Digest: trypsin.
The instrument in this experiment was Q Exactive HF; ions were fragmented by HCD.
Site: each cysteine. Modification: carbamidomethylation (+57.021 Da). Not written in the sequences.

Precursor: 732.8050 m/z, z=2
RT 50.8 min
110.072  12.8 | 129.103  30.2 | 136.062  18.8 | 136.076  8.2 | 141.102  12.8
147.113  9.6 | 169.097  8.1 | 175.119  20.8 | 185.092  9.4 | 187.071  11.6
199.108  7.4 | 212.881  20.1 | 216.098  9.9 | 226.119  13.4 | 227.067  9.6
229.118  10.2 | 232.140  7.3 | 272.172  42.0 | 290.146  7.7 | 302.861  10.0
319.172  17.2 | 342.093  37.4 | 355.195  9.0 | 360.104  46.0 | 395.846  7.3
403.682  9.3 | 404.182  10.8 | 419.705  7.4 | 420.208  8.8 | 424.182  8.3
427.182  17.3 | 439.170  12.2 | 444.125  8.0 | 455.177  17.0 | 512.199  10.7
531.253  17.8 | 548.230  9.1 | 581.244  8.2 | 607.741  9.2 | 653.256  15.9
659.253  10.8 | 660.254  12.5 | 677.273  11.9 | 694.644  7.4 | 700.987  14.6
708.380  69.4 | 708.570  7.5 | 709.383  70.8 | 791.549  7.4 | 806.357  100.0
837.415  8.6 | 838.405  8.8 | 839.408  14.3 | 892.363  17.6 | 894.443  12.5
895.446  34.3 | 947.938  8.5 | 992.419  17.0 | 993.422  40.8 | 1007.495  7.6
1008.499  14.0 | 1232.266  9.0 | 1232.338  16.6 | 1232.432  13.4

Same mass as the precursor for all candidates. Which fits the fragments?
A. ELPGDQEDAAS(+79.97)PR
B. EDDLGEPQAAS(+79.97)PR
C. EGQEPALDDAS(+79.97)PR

B. The counts of b and y ions that match are 4 for A, 9 for B and 5 for C.

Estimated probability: 0.99
Fragment assignments:
y7	806.36
y7-H3PO4	708.38
b3	360.10
y2	272.17
b3-H2O	342.09
y1	175.12
b4-H2O	455.18
y9	992.42
y9-H3PO4	894.44
y3	439.17
b6	659.25
b5-H2O	512.20
b2-H2O	227.07
y7++	403.68
y8-H3PO4	837.42
y5	581.24